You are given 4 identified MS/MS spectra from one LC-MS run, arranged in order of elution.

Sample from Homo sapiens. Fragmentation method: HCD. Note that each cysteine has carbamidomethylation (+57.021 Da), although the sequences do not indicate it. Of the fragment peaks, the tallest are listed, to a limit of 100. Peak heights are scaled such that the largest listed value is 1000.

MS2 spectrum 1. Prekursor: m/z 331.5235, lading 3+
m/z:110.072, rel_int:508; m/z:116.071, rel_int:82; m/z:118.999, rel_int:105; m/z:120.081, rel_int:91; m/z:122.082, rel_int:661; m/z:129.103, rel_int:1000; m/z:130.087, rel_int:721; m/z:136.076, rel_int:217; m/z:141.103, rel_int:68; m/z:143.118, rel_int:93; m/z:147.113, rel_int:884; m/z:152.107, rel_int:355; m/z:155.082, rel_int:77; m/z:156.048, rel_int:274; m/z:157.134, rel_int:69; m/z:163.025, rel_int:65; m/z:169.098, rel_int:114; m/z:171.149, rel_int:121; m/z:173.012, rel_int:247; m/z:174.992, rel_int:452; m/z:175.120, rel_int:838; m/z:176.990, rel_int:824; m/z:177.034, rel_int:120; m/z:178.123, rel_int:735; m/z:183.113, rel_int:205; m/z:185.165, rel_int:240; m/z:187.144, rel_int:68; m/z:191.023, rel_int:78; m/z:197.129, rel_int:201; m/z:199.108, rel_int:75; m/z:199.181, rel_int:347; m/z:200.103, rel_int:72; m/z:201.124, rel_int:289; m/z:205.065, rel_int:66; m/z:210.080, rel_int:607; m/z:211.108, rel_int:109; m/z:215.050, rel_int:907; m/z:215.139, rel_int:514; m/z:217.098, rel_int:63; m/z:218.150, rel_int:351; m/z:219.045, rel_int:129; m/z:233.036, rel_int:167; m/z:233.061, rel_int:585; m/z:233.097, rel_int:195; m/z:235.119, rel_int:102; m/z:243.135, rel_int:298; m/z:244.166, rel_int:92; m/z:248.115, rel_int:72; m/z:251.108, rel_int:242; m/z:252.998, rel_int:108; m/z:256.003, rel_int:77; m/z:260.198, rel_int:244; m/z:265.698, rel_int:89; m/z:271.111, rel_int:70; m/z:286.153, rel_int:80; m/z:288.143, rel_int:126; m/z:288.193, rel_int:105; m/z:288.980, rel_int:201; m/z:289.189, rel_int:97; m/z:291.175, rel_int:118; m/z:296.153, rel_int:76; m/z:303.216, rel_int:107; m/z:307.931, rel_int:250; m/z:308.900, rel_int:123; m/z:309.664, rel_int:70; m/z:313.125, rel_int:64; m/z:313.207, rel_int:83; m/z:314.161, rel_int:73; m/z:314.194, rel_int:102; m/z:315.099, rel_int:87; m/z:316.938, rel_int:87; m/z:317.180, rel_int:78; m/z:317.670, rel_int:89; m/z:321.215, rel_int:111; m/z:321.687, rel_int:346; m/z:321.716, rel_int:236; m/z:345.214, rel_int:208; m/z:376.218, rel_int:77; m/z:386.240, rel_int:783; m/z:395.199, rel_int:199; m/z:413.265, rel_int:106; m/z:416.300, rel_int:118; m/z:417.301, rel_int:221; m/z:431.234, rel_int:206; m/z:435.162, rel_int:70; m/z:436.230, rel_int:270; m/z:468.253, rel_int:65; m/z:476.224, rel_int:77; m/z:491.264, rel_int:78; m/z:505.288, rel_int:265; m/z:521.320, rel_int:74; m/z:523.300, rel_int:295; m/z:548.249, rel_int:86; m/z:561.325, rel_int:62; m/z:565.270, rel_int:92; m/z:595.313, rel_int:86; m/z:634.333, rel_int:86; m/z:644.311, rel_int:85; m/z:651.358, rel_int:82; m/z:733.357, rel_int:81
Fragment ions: {"y1-H2O+": 129.103, "y1+": 147.113, "y4+": 386.240, "y1-NH3+": 130.087, "a2+": 215.139, "immonium H": 110.072, "y2+": 218.150, "b2+": 243.135, "y5+": 523.300, "y2-NH3+": 201.124, "y3+": 289.189, "y6-NH3++": 317.670, "y6-NH3+": 634.333, "y6+": 651.358}
Rank 1: IQ[+0.9840]VQHPAAK (confidence 0.99)
Mods: deamidation on Q2; Theoretical neutral mass: 991.5451 Da; Error: +3.6 ppm; Taxon: Homo sapiens

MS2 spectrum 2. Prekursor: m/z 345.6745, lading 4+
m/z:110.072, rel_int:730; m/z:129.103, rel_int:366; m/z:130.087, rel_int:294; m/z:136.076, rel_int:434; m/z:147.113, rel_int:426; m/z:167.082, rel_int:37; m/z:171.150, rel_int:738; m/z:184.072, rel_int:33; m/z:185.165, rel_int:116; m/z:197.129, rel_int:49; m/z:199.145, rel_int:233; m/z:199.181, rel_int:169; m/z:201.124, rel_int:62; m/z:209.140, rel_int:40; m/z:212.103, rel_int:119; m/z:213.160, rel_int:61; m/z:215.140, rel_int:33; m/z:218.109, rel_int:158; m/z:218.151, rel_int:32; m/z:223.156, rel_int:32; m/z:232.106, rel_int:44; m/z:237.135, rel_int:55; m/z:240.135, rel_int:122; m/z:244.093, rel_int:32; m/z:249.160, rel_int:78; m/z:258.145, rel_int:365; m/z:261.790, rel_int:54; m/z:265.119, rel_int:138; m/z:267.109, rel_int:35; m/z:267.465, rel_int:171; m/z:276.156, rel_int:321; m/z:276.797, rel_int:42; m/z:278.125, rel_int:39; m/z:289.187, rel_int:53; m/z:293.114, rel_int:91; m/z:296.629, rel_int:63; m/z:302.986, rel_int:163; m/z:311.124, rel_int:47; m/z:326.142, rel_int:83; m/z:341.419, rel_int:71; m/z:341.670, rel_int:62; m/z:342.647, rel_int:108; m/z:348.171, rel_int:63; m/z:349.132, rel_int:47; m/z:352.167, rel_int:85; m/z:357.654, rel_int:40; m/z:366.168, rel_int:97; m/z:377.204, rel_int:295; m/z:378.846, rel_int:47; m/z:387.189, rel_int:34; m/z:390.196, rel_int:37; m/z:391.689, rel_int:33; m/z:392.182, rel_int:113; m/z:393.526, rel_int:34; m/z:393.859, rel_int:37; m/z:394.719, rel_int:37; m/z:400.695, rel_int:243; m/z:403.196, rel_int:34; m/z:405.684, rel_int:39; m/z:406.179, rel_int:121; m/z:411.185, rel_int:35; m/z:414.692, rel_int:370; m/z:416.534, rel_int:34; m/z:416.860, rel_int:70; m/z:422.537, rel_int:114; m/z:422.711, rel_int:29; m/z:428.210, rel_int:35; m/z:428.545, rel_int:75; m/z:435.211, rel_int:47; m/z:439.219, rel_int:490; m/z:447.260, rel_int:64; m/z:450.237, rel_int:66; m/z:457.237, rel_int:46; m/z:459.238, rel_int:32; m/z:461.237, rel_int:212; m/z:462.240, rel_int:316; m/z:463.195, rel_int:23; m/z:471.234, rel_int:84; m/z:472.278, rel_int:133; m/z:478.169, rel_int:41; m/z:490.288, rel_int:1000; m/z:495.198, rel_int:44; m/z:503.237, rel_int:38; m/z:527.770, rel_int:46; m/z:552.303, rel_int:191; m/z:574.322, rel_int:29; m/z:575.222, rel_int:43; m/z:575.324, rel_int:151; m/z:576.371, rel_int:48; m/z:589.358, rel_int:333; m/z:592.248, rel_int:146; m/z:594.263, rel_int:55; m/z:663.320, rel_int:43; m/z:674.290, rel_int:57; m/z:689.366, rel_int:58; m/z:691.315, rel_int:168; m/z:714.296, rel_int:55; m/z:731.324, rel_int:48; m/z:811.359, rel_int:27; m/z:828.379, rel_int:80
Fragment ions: {"immonium H": 110.072, "y3+": 439.219, "immonium Y": 136.076, "y1+": 147.113, "b7++": 414.692, "y1-H2O+": 129.103, "y2-H2O+": 258.145, "y2+": 276.156, "y1-NH3+": 130.087, "y4+": 552.303, "b6+": 691.315, "b5+": 592.248, "b7-NH3++": 406.179, "b2+": 212.103, "b8++": 471.234, "b7+": 828.379, "p-NH3++++": 341.419, "y7-H2O++": 450.237, "b5++": 296.629, "p-NH3++++ M+1": 341.670, "y5+": 689.366, "b6-NH3+": 674.290, "y8++": 527.770, "b4++": 232.106, "int NNHE": 495.198, "a6+": 663.320, "b5-NH3+": 575.222, "b7+++": 276.797, "b7-H2O++": 405.684, "int HEVH": 503.237, "y6++": 394.719, "y9+++": 390.196, "y10+++": 428.210, "y7++": 459.238}
Rank 1: PNNHEVHIYEK (confidence 0.99)
Mods: none; Theoretical neutral mass: 1378.6630 Da; Error: +4.3 ppm; Taxon: Homo sapiens

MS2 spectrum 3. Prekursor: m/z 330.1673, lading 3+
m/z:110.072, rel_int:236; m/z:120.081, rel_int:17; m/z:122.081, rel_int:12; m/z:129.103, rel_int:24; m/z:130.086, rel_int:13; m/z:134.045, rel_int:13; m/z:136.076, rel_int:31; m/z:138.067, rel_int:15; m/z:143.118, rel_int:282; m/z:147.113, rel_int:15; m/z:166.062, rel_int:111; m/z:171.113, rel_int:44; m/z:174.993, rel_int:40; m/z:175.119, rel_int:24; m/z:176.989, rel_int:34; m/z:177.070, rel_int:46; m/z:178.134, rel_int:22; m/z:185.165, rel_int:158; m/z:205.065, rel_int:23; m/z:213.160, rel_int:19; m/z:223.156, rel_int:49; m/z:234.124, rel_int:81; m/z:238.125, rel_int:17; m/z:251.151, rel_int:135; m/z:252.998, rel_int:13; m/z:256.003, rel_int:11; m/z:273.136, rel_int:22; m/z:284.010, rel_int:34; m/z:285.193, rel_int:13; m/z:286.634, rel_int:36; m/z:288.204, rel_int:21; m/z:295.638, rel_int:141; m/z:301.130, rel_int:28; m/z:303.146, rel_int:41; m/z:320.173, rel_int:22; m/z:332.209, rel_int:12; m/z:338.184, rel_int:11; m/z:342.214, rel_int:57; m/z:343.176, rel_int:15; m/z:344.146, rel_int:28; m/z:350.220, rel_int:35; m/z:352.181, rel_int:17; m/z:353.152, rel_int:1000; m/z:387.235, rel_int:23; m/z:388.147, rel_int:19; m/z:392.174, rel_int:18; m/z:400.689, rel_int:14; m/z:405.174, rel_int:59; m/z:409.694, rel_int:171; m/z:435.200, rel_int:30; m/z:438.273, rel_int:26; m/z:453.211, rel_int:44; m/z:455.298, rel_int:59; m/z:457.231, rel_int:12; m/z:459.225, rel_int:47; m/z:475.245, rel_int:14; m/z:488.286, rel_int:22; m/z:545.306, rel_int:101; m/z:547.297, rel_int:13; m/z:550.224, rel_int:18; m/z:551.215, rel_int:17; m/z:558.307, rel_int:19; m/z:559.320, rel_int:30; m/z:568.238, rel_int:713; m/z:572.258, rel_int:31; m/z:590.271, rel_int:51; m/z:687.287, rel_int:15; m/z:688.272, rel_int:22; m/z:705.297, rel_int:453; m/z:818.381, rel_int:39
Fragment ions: {"y5++": 353.152, "y4+": 568.238, "y5+": 705.297, "a2+": 143.118, "immonium H": 110.072, "y6++": 409.694, "int VI-CO": 185.165, "int IH": 251.151, "y3+": 405.174, "int IH-CO": 223.156, "y7++": 459.225, "b2+": 171.113, "y6+": 818.381, "int VIH": 350.220, "immonium Y": 136.076, "int HYRD": 572.258, "int YRD": 435.200, "y5-H2O++": 344.146, "int HY": 301.130, "int HY-CO": 273.136, "y5-NH3+": 688.272, "int YR": 320.173, "int VI": 213.160, "y3-NH3+": 388.147, "y4-H2O+": 550.224, "y4-NH3+": 551.215, "y5-H2O+": 687.287, "y6-H2O++": 400.689, "y1+": 134.045, "int HYR": 457.231}
Rank 1: AVIHYRDD (confidence 0.99)
Mods: none; Theoretical neutral mass: 987.4774 Da; Error: +2.7 ppm; Taxon: Homo sapiens

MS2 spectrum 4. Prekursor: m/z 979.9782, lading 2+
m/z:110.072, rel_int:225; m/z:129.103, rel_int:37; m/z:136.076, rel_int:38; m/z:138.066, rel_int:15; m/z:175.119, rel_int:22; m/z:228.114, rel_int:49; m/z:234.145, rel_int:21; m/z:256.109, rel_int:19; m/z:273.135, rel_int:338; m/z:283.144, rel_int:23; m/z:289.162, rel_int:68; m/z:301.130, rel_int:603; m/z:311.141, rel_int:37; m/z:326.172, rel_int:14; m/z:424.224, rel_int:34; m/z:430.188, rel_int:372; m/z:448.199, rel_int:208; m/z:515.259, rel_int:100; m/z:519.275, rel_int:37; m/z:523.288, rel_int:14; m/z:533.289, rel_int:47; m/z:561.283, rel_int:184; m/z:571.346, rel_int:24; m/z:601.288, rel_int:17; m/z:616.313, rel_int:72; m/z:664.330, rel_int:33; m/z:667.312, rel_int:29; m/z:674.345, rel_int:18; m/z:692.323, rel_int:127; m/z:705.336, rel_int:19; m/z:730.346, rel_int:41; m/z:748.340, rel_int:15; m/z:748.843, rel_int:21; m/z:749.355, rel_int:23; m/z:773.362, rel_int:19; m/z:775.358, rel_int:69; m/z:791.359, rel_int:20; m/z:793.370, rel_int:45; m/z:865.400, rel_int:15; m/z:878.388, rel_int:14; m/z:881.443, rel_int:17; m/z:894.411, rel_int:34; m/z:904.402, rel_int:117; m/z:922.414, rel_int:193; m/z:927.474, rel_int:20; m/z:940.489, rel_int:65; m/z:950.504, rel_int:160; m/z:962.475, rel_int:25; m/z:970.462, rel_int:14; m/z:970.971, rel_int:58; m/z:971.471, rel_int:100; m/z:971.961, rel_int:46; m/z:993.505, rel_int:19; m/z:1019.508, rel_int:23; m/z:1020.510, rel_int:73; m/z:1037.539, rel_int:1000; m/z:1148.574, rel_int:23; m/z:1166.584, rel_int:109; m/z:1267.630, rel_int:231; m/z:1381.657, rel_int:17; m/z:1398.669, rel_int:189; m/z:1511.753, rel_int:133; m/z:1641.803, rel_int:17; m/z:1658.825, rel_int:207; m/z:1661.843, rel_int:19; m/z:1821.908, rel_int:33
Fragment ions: {"y9+": 1037.539, "b2+": 301.130, "b3-H2O+": 430.188, "a2+": 273.135, "y11+": 1267.630, "immonium H": 110.072, "b3+": 448.199, "y14+": 1658.825, "b7+": 922.414, "y12+": 1398.669, "b4+": 561.283, "y13+": 1511.753, "b5+": 692.323, "b7-H2O+": 904.402, "y10+": 1166.584, "y4+": 515.259, "p-NH3++": 971.471, "y9-NH3+": 1020.510, "b6-H2O+": 775.358, "y2+": 289.162, "y8+": 940.489, "p-H2O++": 970.971, "a4+": 533.289, "b6+": 793.370, "y6+": 730.346, "immonium Y": 136.076, "int YF": 311.141, "y9++": 519.275, "int YFL": 424.224, "a5+": 664.330, "int YF-CO": 283.144, "y10-H2O+": 1148.574, "y1+": 175.119, "y14-NH3+": 1641.803, "y12-NH3+": 1381.657, "int PPLNT": 523.288}
Rank 1: HYFLMTEPPLNTPENR (confidence 0.99)
Mods: none; Theoretical neutral mass: 1957.9356 Da; Error: +3.2 ppm; Taxon: Homo sapiens